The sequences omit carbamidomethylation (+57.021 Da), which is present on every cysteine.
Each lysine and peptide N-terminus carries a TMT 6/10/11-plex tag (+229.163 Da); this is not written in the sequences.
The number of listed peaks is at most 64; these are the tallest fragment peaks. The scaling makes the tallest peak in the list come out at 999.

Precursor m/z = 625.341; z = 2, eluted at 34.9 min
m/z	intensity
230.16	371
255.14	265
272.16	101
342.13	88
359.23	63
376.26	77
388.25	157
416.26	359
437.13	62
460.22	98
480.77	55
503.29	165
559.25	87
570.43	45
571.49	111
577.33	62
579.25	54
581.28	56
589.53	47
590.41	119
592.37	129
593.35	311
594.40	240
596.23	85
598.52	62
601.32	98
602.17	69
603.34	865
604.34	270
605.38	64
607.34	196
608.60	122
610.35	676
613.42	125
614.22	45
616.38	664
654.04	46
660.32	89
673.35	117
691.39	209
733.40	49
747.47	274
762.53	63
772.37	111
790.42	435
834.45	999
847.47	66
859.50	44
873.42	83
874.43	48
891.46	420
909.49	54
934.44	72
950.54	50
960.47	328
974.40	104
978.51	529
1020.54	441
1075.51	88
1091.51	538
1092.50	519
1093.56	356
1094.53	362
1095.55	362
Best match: WSSTVTSPR
Assignment confidence: secure
Molecular formula: C52[13C]4H89N14[15N]O17
Calculated mass: 1248.6665 Da
Explained intensity: 45%
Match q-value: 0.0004
From protein: Serine/threonine-protein kinase VRK3 (VRK3, Q8IV63)
Position in protein: 65-73
Taxon: Homo sapiens
Precursor neutral mass: 1248.667 Da
Order not shown by the fragments: none
Peak labels: 255.14 y2-17, 272.16 y2, 342.13 y3-17, 359.23 y3, 388.25 a1, 416.26 b1, 460.22 y4, 503.29 b2, 559.25 y5, 590.41 b3, 616.38 precursor-18(2+), 660.32 y6, 673.35 b4-18, 691.39 b4, 747.47 y7, 762.53 a5, 772.37 b5-18, 790.42 b5, 834.45 y8, 873.42 b6-18, 874.43 b6-18 iso1, 891.46 b6, 950.54 a7, 960.47 b7-18, 978.51 b7, 1075.51 b8

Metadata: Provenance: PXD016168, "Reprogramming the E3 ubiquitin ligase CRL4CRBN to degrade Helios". The sample was obtained from Homo sapiens. The sample: run type: fraction series; strain: Jurkat; material: cells; health: T-cell acute lymphoblastic leukemia cell line; time: 4 hours; tmt channels: vehicle (DMSO) x3, ALV1 1 µM, ALV2 1 µM; fraction: 4. The sample was digested using trypsin. MS instrument: Orbitrap Fusion Lumos | fragmentation: CID. Low-resolution MS/MS; allow 0.5 m/z on fragment masses.